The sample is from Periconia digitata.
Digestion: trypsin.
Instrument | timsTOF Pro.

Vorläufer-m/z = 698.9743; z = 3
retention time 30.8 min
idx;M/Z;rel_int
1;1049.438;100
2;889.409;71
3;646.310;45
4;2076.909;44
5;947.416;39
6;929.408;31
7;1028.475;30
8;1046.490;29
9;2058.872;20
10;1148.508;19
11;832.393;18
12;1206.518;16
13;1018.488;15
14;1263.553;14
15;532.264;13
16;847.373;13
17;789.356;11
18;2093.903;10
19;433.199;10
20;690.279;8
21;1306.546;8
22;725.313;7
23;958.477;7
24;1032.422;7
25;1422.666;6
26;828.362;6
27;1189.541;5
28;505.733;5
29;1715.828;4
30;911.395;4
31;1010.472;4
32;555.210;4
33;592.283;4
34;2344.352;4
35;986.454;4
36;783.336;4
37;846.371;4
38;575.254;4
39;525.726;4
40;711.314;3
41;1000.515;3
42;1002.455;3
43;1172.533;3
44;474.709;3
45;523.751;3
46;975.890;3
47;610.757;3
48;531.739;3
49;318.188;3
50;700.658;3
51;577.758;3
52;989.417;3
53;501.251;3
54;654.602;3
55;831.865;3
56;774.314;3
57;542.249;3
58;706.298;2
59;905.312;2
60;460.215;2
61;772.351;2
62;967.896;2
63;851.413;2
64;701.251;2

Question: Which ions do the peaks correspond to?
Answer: 1049.438 is y9 | 889.409 is y8 | 646.310 is y6 | 947.416 is b8 | 929.408 is b8-H2O | 1028.475 is b9-H2O | 1046.490 is b9 | 1148.508 is y10 | 832.393 is y7 | 1206.518 is b10 | 1018.488 is a9 | 1263.553 is b11 | 532.264 is y5 | 789.356 is b6 | 433.199 is y4 | 690.279 is b5 | 725.313 is b12²⁺ | 1032.422 is y9-NH3 | 828.362 is b7-H2O | 846.371 is b7 | 523.751 is b9²⁺ | 831.865 is b14²⁺

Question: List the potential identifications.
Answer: EFEHFVGTVC[Carbamidomethyl]GWNVDGNK (almost certain, 99%)

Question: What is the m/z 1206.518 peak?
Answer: At m/z 1206.518 the ion is b10, which denotes the first 10 residues (EFEHFVGTVC), charge 1+.

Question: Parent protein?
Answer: Eukaryotic translation initiation factor 3 subunit K (PDIGIT_LOCUS11552, A0A9W4UMI3), residues 191 to 208.